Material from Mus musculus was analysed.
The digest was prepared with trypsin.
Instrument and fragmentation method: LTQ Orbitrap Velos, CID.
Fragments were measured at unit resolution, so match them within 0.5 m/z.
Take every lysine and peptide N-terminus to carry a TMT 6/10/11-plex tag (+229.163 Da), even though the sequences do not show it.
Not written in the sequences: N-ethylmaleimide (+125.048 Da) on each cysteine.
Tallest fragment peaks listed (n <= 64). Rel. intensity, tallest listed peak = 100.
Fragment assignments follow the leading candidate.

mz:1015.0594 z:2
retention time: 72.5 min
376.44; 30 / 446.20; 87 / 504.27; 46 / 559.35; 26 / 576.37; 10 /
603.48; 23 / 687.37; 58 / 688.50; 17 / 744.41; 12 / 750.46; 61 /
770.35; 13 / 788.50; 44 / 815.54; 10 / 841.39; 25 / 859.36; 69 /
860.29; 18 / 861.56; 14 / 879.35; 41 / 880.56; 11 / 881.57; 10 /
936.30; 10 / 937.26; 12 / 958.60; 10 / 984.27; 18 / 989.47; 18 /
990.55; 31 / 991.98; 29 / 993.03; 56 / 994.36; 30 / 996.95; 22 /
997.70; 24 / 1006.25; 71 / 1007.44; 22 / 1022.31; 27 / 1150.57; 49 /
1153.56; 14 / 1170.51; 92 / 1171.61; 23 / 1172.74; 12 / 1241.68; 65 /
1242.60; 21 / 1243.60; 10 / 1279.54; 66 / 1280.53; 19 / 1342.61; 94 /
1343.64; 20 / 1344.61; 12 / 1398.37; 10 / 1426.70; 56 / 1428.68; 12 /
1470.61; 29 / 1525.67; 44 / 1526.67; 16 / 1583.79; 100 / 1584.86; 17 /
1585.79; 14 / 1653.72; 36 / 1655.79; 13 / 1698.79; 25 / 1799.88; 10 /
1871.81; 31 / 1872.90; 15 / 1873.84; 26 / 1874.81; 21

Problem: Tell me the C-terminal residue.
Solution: K (lysine).

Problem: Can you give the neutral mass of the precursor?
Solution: A neutral mass of 2028.104 Da follows from (m/z − 1.00728) × 2.

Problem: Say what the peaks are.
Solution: 504.27 is y2 +QK, 603.48 is y3 +V, 750.46 is y4 +F, 879.35 is y5 +E, 1170.51 is y7 +YQ, 1241.68 is y8 +A, 1342.61 is y9 +T, 1470.61 is y10 +Q, 1583.79 is y11 +L, 1698.79 is y12 +D, 446.20 is b2 +TD, 559.35 is b3 +L, 687.37 is b4 +Q, 788.50 is b5 +T, 859.36 is b6 +A, 1150.57 is b8 +YQ, 1279.54 is b9 +E, 1426.70 is b10 +F, 1525.67 is b11 +V, 1653.72 is b12 +Q, 989.47 is y6-H2O, 1153.56 is y7-NH3, 770.35 is b5-H2O, 841.39 is b6-H2O, 1006.25 is precursor-H2O²⁺, 688.50 is b4 13C, 860.29 is b6 13C, 1171.61 is y7 13C, 1242.60 is y8 13C, 1280.53 is b9 13C, 1343.64 is y9 13C, 1526.67 is b11 13C, 1584.86 is y11 13C

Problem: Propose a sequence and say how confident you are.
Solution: TDLQTAYQEFVQK [very high]

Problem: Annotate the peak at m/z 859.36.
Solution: m/z 859.36 is b6: the first 6 residues (TDLQTA), charge 1+.

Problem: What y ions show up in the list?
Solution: y2, y3, y4, y5, y7, y8, y9, y10, y11 and y12.

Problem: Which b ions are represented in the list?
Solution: b2, b3, b4, b5, b6, b8, b9, b10, b11 and b12.